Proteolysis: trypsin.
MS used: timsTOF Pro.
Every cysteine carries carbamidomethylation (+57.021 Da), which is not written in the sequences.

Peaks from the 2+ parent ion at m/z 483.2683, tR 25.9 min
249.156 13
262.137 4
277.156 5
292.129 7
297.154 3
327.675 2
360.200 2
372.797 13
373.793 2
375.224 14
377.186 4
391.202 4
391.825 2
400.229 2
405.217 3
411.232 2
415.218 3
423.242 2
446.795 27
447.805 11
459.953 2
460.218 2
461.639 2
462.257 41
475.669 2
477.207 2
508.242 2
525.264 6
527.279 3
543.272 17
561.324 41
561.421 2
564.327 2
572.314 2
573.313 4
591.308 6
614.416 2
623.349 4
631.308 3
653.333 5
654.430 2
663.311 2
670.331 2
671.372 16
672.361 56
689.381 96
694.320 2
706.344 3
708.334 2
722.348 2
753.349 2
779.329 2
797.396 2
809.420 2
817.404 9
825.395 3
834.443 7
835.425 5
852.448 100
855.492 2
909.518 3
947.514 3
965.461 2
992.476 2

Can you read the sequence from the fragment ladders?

The precursor's neutral mass is 964.522 Da, given m/z 483.2683 and charge 2+.

With water plus a proton (19.018) as the starting point, the y ladder from the C-terminus reads:
y2 262.137: +243.119 = tentatively D + K, or G + W, or R + S, order unknown
y3 375.224: +113.087 = L/I
y4 462.257: +87.033 = S
y5 561.324: +99.067 = V
y6 689.381: +128.057 = Q
y7 852.448: +163.067 = Y
Subtract the last y ion from the whole peptide (MH+): 113.08 = L/I

The b ladder begins at 1.007 (a proton) and is read from the N-terminus:
b2 277.156: +276.149 = tentatively L/I + Y, order unknown
b3 405.217: +128.061 = Q
b 591.308: +186.091 = tentatively W, or S + V, order unknown
Going from the last b ion to the whole peptide (MH+ minus water): 356.21 = an unresolved gap

The steps fix LYQVSL[243.119 Da], where a mass stands for residues that they leave open. I and L are not distinguished.

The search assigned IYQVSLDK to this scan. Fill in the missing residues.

243.119: DK, 243.122 by calculation
Whole peptide: calculated 964.523 Da, measured 964.522.

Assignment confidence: secure, 99%
Fragment annotation: 249.156 is a2 | 262.137 is y2 | 277.156 is b2 | 292.129 is internal-YQ | 375.224 is y3 | 405.217 is b3 | 415.218 is internal-VSLD | 462.257 is y4 | 561.324 is y5 | 573.313 is b5-H2O | 591.308 is b5 | 671.372 is y6-H2O | 672.361 is y6-NH3 | 689.381 is y6 | 834.443 is y7-H2O | 835.425 is y7-NH3 | 852.448 is y7